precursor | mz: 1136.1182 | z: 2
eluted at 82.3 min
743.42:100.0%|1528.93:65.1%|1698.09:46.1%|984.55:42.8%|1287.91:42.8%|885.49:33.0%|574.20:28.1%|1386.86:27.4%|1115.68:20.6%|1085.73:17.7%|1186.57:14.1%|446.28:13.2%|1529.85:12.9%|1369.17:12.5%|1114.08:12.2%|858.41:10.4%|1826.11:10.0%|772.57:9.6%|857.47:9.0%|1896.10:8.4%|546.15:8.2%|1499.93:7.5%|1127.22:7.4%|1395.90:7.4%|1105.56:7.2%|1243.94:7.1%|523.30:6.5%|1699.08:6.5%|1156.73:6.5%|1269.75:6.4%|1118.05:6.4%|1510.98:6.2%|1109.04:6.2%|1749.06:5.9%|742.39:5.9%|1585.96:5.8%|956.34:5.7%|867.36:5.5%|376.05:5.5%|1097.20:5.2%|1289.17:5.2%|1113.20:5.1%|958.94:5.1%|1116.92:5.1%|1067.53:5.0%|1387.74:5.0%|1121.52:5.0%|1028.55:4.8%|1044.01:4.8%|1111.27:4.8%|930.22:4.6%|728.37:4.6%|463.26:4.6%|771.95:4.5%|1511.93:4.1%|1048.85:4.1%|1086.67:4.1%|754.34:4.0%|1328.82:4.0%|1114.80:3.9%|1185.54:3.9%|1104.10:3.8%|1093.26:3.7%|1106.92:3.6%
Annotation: [(523.30, "y2 +FK(tmt)"), (743.42, "y4 +GY"), (858.41, "y5 +D"), (1028.55, "y6 +K(ac)"), (1115.68, "y7 +S"), (1186.57, "y8 +A"), (1287.91, "y9 +T"), (1386.86, "y10 +V"), (1499.93, "y11 +L"), (1698.09, "y13 +PT"), (1826.11, "y14 +Q"), (446.28, "b2 +(tmt)-SE"), (574.20, "b3 +Q"), (772.57, "b5 +PT"), (885.49, "b6 +L"), (984.55, "b7 +V"), (1085.73, "b8 +T"), (1156.73, "b9 +A"), (1243.94, "b10 +S"), (1528.93, "b12 +K(ac)D"), (1585.96, "b13 +G"), (1749.06, "b14 +Y"), (1896.10, "b15 +F"), (1269.75, "y9-H2O"), (754.34, "b5-H2O"), (1395.90, "b11-H2O"), (1510.98, "b12-H2O"), (546.15, "a3"), (857.47, "a6"), (1127.22, "parent-H2O++"), (1086.67, "b8 iso1"), (1387.74, "y10 iso1"), (1529.85, "b12 iso1"), (1699.08, "y13 iso1")]
Proposed sequence: (tmt)-SEQPTLVTASK(ac)DGYFK(tmt)
Certainty: near certain, 99%
Explained intensity: 79%
Backbone bonds with an ion: 13 of 15
From protein: WD repeat-containing protein 75 (WDR75, Q8IWA0)
Residues: 456-471
Protein's organism: Homo sapiens
Order not fixed by the main ion series: S1-E2, P4-T5

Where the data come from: Source species: Homo sapiens. Experimental condition: material: cells; health: high grade serous ovarian cancer; extract: acetyl-lysine peptide enrichment (acetylome); multiplexed conditions: cell line pairs (platinum-sensitive and resistant), carboplatin 8 h, 24 h or vehicle, plus bridge channel. Protease: trypsin. Spectra were recorded on Orbitrap Fusion using CID fragmentation. Fragment tolerance: 0.5 m/z.